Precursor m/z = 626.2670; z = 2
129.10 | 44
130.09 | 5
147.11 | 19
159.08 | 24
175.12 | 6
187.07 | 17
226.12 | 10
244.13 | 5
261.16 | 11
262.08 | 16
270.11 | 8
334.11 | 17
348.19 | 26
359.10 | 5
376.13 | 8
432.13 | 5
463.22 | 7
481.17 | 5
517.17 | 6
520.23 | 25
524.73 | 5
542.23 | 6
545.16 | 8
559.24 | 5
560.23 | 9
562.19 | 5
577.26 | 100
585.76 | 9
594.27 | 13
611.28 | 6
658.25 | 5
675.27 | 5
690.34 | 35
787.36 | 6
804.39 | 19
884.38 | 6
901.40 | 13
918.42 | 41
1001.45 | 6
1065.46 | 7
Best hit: DAM[Oxidation]NNLGGDSNK (confident, 99%)
PTMs: oxidation on M3 | Molecular formula: C47H78N16O22S | Mass error: -0.2 ppm | Backbone bonds with an ion: 10 of 11 | Neutral mass: 1250.519 Da | Order not fixed by the main ion series: D1-A2
Explained peaks:
- 129.10: y1-H2O
- 130.09: y1-NH3
- 147.11: y1
- 159.08: a2
- 187.07: b2
- 244.13: y2-NH3
- 261.16: y2
- 262.08: M[Oxidation]N internal
- 270.11: b3-CH4SO
- 334.11: b3
- 348.19: y3
- 376.13: M[Oxidation]NN internal
- 463.22: y4
- 520.23: y5
- 524.73: y10-NH3++
- 559.24: y6-H2O
- 560.23: y6-NH3
- 562.19: b5
- 577.26: y6
- 594.27: prec-CH4SO++
- 611.28: b6-CH4SO
- 658.25: b6-NH3
- 675.27: b6
- 690.34: y7
- 787.36: y8-NH3
- 804.39: y8
- 901.40: y9-NH3
- 918.42: y9
- 1065.46: y10

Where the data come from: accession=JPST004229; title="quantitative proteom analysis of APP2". Origin (species): Arabidopsis thaliana. Proteolysis: trypsin. Instrument: Orbitrap Exploris 480, HCD.